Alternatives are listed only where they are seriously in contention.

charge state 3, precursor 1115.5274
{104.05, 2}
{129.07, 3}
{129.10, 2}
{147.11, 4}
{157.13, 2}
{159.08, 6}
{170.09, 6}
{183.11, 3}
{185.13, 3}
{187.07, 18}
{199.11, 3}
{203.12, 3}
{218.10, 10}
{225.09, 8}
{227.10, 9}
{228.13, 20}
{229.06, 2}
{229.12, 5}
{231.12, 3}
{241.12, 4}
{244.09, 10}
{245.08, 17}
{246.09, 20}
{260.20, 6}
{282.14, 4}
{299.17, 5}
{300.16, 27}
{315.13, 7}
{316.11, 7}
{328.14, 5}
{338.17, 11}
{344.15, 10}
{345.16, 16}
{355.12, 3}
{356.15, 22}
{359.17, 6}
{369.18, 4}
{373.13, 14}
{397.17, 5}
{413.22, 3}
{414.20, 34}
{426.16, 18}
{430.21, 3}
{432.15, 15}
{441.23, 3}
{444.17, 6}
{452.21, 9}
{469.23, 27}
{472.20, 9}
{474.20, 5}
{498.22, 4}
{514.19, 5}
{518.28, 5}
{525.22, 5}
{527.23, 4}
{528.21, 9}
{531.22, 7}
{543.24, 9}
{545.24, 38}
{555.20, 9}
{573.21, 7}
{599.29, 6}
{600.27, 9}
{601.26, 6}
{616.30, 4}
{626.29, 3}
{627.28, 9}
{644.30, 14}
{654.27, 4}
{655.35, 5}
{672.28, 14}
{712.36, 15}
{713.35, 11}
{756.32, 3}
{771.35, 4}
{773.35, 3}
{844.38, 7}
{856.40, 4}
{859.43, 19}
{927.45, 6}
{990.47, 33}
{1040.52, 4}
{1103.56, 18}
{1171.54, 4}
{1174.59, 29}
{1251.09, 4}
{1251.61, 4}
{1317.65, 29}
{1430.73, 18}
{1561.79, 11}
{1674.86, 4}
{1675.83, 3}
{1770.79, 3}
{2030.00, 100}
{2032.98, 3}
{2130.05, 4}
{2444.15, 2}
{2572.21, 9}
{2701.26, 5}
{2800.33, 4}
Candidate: DAINMVEAGADEVPEEIMLE(+14.02)AIMFGHEEIK
Probability correct: 90%
Not ruled out: none found
Monoisotopic mass: 3343.5662 Da
Protein match: Polyribonucleotide nucleotidyltransferase (pnp, P50849)
Taxon: Bacillus subtilis
Assignments:
147.11: y1
260.20: y2
518.28: y4
655.35: y5
712.36: y6
859.43: y7
430.21: y7++
990.47: y8
1103.56: y9
1174.59: y10
1317.65: y11
1430.73: y12
1561.79: y13
1674.86: y14
2030.00: y17
2444.15: y21
1251.09: y22++
2572.21: y23
2701.26: y24
2800.33: y25
187.07: b2
300.16: b3
414.20: b4
545.24: b5
644.30: b6
773.35: b7
844.38: b8
129.10: y1-H2O
282.14: b3-H2O
397.17: b4-NH3
527.23: b5-H2O
528.21: b5-NH3
626.29: b6-H2O
627.28: b6-NH3
756.32: b7-NH3
159.08: a2
129.07: int(AG)
157.13: int(AI-CO)
185.13: int(AI)
199.11: int(PE-CO)
203.12: int(MV-CO)
218.10: int(NM-CO)
227.10: int(PE)
228.13: int(IN)
229.12: int(VE)
231.12: int(MV)
244.09: int(GAD)
245.08: int(DE)
246.09: int(NM)
299.17: int(AIN)
315.13: int(AGAD)
316.11: int(ADE)
344.15: int(DEV)
345.16: int(NMV)
356.15: int(PEE)
359.17: int(INM)
373.13: int(GADE)
474.20: int(NMVE)
600.27: int(PEEIM)
713.35: int(PEEIML)
104.05: immonium M

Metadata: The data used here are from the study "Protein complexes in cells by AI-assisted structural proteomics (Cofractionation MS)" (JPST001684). Species: Bacillus subtilis subsp. subtilis str. 168. The digest was prepared with trypsin. Spectrometer: Q Exactive.